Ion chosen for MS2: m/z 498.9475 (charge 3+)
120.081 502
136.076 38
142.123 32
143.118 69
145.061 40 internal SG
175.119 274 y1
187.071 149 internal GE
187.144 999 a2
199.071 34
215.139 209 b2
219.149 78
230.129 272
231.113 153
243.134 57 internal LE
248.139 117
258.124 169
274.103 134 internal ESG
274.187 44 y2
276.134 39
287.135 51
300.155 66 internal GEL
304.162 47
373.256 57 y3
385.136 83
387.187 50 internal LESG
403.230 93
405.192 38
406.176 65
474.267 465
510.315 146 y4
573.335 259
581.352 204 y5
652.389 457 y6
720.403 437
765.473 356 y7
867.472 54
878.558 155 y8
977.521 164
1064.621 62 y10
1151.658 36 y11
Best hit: TLESGELLAAHVVR
Assignment confidence: 99%
Formula: C65H111N19O21
Mass error: +0.3 ppm
Backbone bonds with an ion: 11 of 13

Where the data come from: Organisms in this study: Spodoptera frugiperda and Trichoplusia ni. Sample details: strain: Sf21; material: cells; extract: tryptic peptides, high pH reversed-phase prefractionated; method: MaxQuant Andromeda peak list, HCD FTMS. Digestion was done with trypsin. Note that fragments of known charge are reported as if singly charged.